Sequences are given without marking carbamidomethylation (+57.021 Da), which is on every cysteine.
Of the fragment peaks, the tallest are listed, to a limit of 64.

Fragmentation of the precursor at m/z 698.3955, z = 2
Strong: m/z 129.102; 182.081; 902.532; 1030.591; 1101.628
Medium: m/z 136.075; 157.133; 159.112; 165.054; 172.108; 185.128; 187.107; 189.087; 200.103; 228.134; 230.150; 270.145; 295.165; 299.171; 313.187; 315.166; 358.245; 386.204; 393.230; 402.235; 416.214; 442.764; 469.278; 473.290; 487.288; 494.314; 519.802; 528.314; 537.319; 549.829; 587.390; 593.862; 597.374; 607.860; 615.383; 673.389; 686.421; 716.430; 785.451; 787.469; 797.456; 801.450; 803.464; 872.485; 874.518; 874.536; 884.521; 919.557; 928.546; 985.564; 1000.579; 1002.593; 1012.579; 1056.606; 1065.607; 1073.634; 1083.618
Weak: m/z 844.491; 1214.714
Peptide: TKKGSITSVQAIY - very strong, 99%
Modifications: none
Monoisotopic mass: 1394.7769 Da
Share of listed intensity explained: 73%
Cleavages seen: 9 of 12
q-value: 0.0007
Protein match: ATP synthase subunit beta, mitochondrial (atp-2, P46561)
Taxon: Caenorhabditis elegans
Observed mass: 1394.776 Da
Residues the ladder does not order: T1-K2, G4-I6
Interpreted peaks:
Y immonium 136.075
internal AI-CO 157.133
internal SV-CO 159.112
internal QA-CO 172.108
y1+ 182.081
internal AI 185.128
internal SV 187.107
internal TS 189.087
internal QA 200.103
internal VQ 228.134
b2+ 230.150
y2+ 295.165
internal VQA 299.171
internal QAI 313.187
internal SVQ 315.166
b3+ 358.245
internal SVQA 386.204
b8-H2O++ 393.230
b8++ 402.235
internal TSVQ 416.214
b9-H2O++ 442.764
a6+ 587.390
b6-H2O+ 597.374
b12++ 607.860
b6+ 615.383
b7+ 716.430
b8-H2O+ 785.451
b8+ 803.464
a9+ 874.536
b9-H2O+ 884.521
b9+ 902.532
a10+ 1002.593
b10-H2O+ 1012.579
b10+ 1030.591
a11+ 1073.634
b11-H2O+ 1083.618
b11+ 1101.628
b12+ 1214.714

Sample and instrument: The sample analysed here came from Caenorhabditis elegans. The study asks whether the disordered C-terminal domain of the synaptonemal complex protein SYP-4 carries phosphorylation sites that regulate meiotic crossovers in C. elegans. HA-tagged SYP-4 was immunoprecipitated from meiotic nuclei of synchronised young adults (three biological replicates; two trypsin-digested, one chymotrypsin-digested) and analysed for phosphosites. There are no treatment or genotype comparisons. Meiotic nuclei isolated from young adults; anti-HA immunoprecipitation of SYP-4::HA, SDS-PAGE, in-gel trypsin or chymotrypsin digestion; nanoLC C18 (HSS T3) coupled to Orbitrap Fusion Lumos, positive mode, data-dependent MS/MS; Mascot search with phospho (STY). Proteins were subjected to digestion with chymotrypsin.